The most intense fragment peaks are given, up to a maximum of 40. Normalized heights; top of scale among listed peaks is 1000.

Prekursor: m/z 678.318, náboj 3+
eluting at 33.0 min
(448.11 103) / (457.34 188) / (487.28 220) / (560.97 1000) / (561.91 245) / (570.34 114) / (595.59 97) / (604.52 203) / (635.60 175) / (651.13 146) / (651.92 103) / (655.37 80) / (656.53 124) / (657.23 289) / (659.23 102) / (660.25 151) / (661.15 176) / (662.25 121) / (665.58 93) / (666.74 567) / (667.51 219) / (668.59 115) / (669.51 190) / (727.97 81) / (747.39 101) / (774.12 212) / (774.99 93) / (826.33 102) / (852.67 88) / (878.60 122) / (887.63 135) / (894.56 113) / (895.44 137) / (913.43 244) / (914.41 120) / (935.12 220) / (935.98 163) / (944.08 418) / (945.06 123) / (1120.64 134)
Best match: DNTRPGANSPEM[+15.9949]WSE[+14.0157]AIK
Match confidence: 0.80
Not ruled out: none close
Precursor neutral mass: 2031.932 Da
Matched peaks: b(9) 2+ or y(4)-NH3 = 457.34, b(4) = 487.28, y(9) 2+ = 560.97, b(11) 2+ = 570.34, y(10) 2+ = 604.52, b(13)-H2O 2+ = 727.97, y(6) = 747.39, y(14) 2+ = 774.12, b(8) = 826.33, b(16)-H2O 2+ = 878.60, b(16) 2+ = 887.63, y(7) = 894.56, b(9)-H2O = 895.44, b(9) = 913.43, b(9) isotope = 914.41, b(17)-H2O 2+ = 935.12, b(17) 2+ = 944.08, y(9) = 1120.64

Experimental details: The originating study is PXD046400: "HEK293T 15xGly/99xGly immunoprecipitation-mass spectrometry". Sample: Homo sapiens. Digest: trypsin. Instrument = LTQ Orbitrap Elite; fragmentation = CID. MS2 resolution: low (0.5 m/z tolerance).